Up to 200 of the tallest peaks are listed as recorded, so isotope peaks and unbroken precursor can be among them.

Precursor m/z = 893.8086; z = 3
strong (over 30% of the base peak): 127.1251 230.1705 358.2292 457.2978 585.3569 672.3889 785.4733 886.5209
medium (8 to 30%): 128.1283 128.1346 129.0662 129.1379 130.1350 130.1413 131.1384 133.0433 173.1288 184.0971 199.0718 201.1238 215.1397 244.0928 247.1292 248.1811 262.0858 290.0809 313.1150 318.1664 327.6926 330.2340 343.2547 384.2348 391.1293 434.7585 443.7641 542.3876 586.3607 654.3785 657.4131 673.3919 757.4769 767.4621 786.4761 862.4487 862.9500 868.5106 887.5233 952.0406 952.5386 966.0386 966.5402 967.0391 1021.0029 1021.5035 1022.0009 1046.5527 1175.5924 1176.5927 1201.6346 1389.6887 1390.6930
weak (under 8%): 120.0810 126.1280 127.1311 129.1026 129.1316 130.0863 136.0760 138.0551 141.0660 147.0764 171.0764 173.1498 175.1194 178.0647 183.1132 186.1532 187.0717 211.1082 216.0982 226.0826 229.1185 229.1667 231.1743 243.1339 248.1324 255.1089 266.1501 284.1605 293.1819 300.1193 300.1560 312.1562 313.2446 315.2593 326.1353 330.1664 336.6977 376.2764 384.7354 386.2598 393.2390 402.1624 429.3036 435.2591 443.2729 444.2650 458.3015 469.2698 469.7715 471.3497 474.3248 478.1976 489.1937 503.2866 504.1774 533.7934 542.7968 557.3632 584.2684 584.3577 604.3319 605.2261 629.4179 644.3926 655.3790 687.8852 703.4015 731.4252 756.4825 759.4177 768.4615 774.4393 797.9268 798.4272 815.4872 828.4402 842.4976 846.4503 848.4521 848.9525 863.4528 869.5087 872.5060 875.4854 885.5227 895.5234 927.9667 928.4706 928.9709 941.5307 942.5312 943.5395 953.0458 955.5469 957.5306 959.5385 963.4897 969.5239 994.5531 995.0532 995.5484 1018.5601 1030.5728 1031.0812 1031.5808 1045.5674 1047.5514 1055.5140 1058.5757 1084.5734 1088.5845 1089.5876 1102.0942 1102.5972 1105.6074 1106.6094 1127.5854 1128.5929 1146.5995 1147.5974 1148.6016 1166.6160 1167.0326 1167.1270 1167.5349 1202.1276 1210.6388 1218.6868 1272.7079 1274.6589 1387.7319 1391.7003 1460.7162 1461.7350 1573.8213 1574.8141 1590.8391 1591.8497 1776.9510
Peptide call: [+229.1629]-QVQSLTC[+57.0215]EVDALK[+229.1629]GTNESLE
Est. probability: 90%
Other candidates: none
Modified residues: a TMT 6/10/11-plex tag on the N-terminus, carbamidomethylation on C7 and a TMT 6/10/11-plex tag on K13 | Formula: C107[13C]8H193N27[15N]2O41S | Calculated monoisotopic mass: 2678.3839 Da | Error: +7.5 ppm | Intensity explained: 55% | Backbone bonds with an ion: 16 of 19 | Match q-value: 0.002 | Protein match: Vimentin (VIM, P08670) | Species: Homo sapiens | Neutral mass: 2678.404 Da | Cleavage: one end was not made by the enzyme
Fragment assignments: 126.13 (tag reporter); 127.13 (tag reporter); 127.13 (tag reporter); 128.13 (tag reporter); 128.13 (tag reporter); 129.13 (tag reporter); 129.14 (tag reporter); 130.14 (tag reporter); 130.14 (tag reporter); 131.14 (tag reporter); 133.04 (imm C(cam)); 230.17 (cleaved tag); 231.17 (cleaved tag 13C); 243.13 (y2-H2O); 300.16 (internal DAL); 330.17 (y3-H2O); 330.23 (a1); 358.23 (b1); 391.13 (internal TC[+57.0215]E); 402.16 (internal GTNE); 429.30 (a2); 457.30 (b2); 458.30 (b2 13C); 504.18 (internal C[+57.0215]EVD); 542.39 (internal ALK[+229.1629]); 557.36 (a3); 585.36 (b3); 586.36 (b3 13C); 629.42 (internal LK[+229.1629]GT); 644.39 (a4); 654.38 (b4-H2O); 655.38 (b4-H2O 13C); 657.41 (internal DALK[+229.1629]); 672.39 (b4); 673.39 (b4 13C); 757.48 (a5); 767.46 (b5-H2O); 768.46 (b5-H2O 13C); 785.47 (b5); 786.48 (b5 13C); 868.51 (b6-H2O); 869.51 (b6-H2O 13C); 886.52 (b6); 887.52 (b6 13C); 957.53 (b13-NH3 2+); 966.04 (b13 2+); 966.54 (b13 2+ 13C); 967.04 (b13 2+ 13C2); 994.55 (b14 2+); 995.05 (b14 2+ 13C); 995.55 (b14 2+ 13C2); 1018.56 (a7); 1046.55 (b7); 1047.55 (b7 13C); 1088.58 (y8-H2O); 1089.59 (y8-H2O 13C); 1102.09 (b16 2+); 1102.60 (b16 2+ 13C); 1147.60 (a8); 1148.60 (a8 13C); 1166.62 (b17 2+); 1167.13 (b17 2+ 13C); 1175.59 (b8); 1176.59 (b8 13C); 1272.71 (y10-H2O); 1274.66 (b9); 1387.73 (y11-H2O); 1389.69 (b10); 1390.69 (b10 13C); 1391.70 (b10 13C2); 1460.72 (b11); 1573.82 (b12); 1574.81 (b12 13C)

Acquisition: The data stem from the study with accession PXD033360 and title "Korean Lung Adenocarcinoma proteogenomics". Biological source: Homo sapiens. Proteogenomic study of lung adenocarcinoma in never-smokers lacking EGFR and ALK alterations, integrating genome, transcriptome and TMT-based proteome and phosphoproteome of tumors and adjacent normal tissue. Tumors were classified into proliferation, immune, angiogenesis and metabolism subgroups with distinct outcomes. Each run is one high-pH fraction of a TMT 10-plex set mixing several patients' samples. The sample: material: lung tissue; clinical group: never-smoker lung adenocarcinoma without EGFR or ALK alteration; extract: tryptic peptides, high-pH reversed-phase fraction, global proteome; fraction: 11. Proteins were digested with trypsin. Instrument = Q Exactive; fragmentation = HCD.